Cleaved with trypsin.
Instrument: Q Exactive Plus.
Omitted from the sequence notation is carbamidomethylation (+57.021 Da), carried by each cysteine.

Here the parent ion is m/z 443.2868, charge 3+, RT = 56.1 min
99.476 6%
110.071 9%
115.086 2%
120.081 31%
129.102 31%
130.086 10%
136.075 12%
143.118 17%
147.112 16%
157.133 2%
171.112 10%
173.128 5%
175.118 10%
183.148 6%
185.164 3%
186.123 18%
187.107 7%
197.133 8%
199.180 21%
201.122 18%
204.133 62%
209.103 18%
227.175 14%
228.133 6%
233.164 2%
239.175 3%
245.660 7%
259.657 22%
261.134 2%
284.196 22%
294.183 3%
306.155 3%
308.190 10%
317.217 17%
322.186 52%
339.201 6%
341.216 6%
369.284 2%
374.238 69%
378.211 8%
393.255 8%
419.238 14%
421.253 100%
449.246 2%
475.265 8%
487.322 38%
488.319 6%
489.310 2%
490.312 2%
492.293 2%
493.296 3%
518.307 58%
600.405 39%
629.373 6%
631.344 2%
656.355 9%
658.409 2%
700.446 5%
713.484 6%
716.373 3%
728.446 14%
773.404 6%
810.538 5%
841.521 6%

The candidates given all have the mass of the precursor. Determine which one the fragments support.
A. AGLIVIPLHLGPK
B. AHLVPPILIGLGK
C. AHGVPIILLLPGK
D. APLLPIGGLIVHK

Answer: B
How many b and y ions match? 3 for A, 15 for B, 3 for C and 1 for D.

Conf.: confident, 99%
Marked peaks:
147.112 y1 +K
204.133 y2 +G
317.217 y3 +L
374.238 y4 +G
487.322 y5 +I
600.405 y6 +L
713.484 y7 +I
810.538 y8 +P
209.103 b2 +AH
322.186 b3 +L
421.253 b4 +V
518.307 b5 +P
259.657 b5^2
728.446 b7 +PI
841.521 b8 +L
129.102 y1-H2O
130.086 y1-NH3
186.123 y2-H2O
187.107 y2-NH3
490.312 a5
700.446 a7
143.118 internal IG-CO
171.112 internal IG
199.180 internal IL-CO
227.175 internal IL
228.133 internal GLG
284.196 internal LIG
294.183 internal VPP
341.216 internal IGLG
110.071 H immonium